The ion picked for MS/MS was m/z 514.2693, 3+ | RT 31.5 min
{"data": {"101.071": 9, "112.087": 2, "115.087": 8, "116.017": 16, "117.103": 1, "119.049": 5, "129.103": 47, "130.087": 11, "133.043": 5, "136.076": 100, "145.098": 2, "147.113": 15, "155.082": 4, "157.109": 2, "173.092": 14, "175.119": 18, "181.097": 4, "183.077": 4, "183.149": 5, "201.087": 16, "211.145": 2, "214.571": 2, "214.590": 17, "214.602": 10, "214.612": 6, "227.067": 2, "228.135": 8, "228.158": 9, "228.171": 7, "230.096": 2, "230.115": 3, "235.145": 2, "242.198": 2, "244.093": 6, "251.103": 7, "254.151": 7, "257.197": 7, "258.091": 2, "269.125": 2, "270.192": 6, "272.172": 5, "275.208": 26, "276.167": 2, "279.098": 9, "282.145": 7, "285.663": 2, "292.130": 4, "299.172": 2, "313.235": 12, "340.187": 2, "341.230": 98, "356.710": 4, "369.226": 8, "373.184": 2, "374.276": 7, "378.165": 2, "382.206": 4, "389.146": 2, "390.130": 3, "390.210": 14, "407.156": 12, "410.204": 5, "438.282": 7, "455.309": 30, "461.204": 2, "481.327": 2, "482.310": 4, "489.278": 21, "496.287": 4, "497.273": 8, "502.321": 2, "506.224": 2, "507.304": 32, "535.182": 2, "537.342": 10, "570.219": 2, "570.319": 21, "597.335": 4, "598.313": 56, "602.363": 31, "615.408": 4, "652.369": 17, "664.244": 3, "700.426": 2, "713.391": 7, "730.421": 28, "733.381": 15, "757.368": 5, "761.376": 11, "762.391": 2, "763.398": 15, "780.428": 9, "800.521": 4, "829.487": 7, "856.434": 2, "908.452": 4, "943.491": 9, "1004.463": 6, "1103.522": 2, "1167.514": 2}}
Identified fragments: [(147.113, "y1"), (275.208, "y2"), (374.276, "y3"), (537.342, "y4"), (652.369, "y5"), (780.428, "y6"), (943.491, "y7"), (1103.522, "y8"), (270.192, "b2"), (341.230, "b3"), (438.282, "b4"), (598.313, "b5"), (761.376, "b6"), (1004.463, "b8"), (129.103, "y1-H2O"), (130.087, "y1-NH3"), (257.197, "y2-H2O"), (763.398, "y6-NH3"), (382.206, "y6-NH3++"), (242.198, "a2"), (313.235, "a3"), (570.319, "a5"), (733.381, "a6"), (228.171, "internal VK"), (230.096, "internal PC[Carbamidomethyl]-CO"), (244.093, "internal QD"), (251.103, "internal DY-CO"), (258.091, "internal PC[Carbamidomethyl]"), (279.098, "internal DY"), (292.130, "internal YQ"), (378.165, "internal DYV"), (407.156, "internal YQD"), (506.224, "internal QDYV"), (570.219, "internal YQDY"), (664.244, "internal PC[Carbamidomethyl]YQD"), (101.071, "imm(Q)"), (112.087, "imm(R-NH3)"), (133.043, "imm(C(cam))"), (136.076, "imm(Y)")]
Potential peptides:
1. RIAPC[Carbamidomethyl]YQDYVKK: confident
Precursor mass error: -0.5 ppm; Intensity explained: 58%; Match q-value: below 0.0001; Protein: Integrin alpha-4 (ITGA4, P13612); Position in protein: 179-190; Species: Homo sapiens

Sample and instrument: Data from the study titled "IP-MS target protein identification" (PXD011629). The sample: material: SDS-PAGE gel band of immunoprecipitate; treatment: immunoprecipitation with monoclonal antibody; extract: antibody pull-down, in-gel digest. Digestion of the proteins employed trypsin. Precursors were fragmented using HCD.